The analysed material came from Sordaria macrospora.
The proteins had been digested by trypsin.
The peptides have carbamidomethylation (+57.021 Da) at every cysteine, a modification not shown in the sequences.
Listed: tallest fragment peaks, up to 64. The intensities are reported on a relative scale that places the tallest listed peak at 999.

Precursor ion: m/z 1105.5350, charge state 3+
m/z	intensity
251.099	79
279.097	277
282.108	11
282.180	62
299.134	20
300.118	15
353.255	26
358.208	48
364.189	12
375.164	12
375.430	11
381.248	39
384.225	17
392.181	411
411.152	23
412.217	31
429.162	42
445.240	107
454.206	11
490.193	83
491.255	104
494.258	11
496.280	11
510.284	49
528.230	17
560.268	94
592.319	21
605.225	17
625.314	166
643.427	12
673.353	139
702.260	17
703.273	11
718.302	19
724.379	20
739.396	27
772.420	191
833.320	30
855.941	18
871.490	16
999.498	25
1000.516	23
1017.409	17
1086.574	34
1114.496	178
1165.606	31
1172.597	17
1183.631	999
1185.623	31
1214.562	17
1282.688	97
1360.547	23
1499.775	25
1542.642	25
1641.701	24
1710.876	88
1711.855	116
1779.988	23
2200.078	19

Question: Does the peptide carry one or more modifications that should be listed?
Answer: No, nothing to report.

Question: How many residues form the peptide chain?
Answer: Length: 30 residues.

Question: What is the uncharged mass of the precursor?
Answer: 3313.583 Da, where the mass equals 3 times (m/z − 1.00728).

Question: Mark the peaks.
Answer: 358.208: y(3) +PNK, 445.240: y(4) +S, 560.268: y(5) +D, 673.353: y(6) +I, 1086.574: y(10), 1183.631: y(11) +P, 592.319: y(11)++, 1282.688: y(12) +V, 1710.876: y(16), 855.941: y(16)++, 279.097: b(2) +DY, 392.181: b(3) +I, 491.255: b(4) +V, 772.420: b(7) +PAI, 871.490: b(8) +V, 1000.516: b(9) +E, 1165.606: y(11)-H2O, 251.099: a(2), 364.189: a(3), 282.108: int PDS-H2O, 282.180: int PAI, 299.134: int PSN, 300.118: int PDS, 375.164: int PNY, 381.248: int IVPA, 412.217: int PSNI, 429.162: int PDSE, 490.193: int DPNY, 528.230: int PDSEV, 625.314: int PAIVED

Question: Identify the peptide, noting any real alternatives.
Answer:
* DYIVPAIVEDPNYDPDSEVPSNIVIDSPNK	0.99

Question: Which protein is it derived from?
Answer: Splicing factor U2AF subunit (SMACR_00421, A0A8S8ZP96), residues 360 to 389.

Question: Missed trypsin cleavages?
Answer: The peptide contains none.